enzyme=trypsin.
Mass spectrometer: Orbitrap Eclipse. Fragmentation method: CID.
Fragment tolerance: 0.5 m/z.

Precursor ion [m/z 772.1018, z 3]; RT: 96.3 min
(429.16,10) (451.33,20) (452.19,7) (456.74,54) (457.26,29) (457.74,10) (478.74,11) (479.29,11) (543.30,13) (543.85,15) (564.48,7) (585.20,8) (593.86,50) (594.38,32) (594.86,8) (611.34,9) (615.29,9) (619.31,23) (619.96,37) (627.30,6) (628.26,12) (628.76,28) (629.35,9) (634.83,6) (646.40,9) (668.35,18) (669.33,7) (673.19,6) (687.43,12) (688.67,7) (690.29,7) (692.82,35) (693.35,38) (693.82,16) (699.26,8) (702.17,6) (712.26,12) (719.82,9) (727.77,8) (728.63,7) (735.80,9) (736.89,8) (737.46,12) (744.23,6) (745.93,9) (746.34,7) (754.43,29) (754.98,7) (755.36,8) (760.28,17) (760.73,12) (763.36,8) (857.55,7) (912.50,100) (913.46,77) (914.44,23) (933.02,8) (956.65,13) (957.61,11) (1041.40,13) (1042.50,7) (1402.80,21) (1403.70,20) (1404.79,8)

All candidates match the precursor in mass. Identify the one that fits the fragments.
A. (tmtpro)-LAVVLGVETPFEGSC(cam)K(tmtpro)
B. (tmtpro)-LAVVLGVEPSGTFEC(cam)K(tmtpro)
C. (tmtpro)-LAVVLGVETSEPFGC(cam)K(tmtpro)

Option: C; peptide: (tmtpro)-LAVVLGVETSEPFGC(cam)K(tmtpro).

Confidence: high, 99%
Annotated peaks: y1 = 451.33; y1 isotope = 452.19; y5^2 = 456.74; b8^2 = 543.30; b9^2 = 593.86; y2 = 611.34; y8^2 = 615.29; y3 = 668.35; y3 isotope = 669.33; b4 = 687.43; b11-H2O^2 = 692.82; b11^2 = 702.17; b6 = 857.55; y5 = 912.50; b7 = 956.65; y6 = 1041.40; y6 isotope = 1042.50; b11 = 1402.80; b11 isotope = 1403.70